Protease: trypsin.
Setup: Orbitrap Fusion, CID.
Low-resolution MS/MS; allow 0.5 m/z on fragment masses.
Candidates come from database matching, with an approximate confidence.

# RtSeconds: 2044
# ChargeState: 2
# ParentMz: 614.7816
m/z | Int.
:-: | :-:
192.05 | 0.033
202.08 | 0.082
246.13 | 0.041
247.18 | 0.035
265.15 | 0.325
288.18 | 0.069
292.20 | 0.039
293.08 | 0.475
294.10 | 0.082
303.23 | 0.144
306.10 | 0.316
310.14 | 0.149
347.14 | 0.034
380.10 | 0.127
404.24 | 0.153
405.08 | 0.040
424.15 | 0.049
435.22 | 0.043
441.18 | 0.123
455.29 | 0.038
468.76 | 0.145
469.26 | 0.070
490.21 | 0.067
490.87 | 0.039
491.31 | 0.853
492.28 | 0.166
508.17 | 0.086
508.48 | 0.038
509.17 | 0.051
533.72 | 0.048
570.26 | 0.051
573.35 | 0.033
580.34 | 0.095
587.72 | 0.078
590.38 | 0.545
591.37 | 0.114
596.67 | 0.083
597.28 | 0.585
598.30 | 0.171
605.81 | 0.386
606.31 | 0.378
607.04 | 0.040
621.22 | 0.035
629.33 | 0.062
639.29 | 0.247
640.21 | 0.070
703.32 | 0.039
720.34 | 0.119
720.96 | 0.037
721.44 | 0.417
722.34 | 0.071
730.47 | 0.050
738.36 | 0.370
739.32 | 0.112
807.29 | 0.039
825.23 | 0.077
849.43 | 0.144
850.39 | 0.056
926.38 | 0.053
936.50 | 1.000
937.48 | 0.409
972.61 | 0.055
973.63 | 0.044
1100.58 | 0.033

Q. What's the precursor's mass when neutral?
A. 1227.549 Da, which is the difference m/z − 1.00728 multiplied by 2.

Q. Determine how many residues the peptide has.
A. Its length is 11 residues.

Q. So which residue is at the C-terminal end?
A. Arginine, written R.

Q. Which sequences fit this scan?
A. YESQMVSTGAR (firm, 99%)

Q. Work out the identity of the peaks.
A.
  265.15 a2+
  293.08 b2+
  303.23 y3+
  380.10 b3+
  404.24 y4+
  405.08 y4+ isotope
  468.76 y9++
  490.21 b4-H2O+
  491.31 y5+
  492.28 y5+ isotope
  508.17 b4+
  573.35 y6-NH3+
  590.38 y6+
  591.37 y6+ isotope
  605.81 parent-H2O++
  621.22 b5-H2O+
  639.29 b5+
  640.21 b5+ isotope
  703.32 y7-H2O+
  720.34 b6-H2O+
  721.44 y7+
  722.34 y7+ isotope
  738.36 b6+
  739.32 b6+ isotope
  807.29 b7-H2O+
  849.43 y8+
  850.39 y8+ isotope
  926.38 b8+
  936.50 y9+
  937.48 y9+ isotope

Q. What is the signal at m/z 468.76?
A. Peak at m/z 468.76, assigned y9++: the last 9 residues (SQMVSTGAR), charge 2+.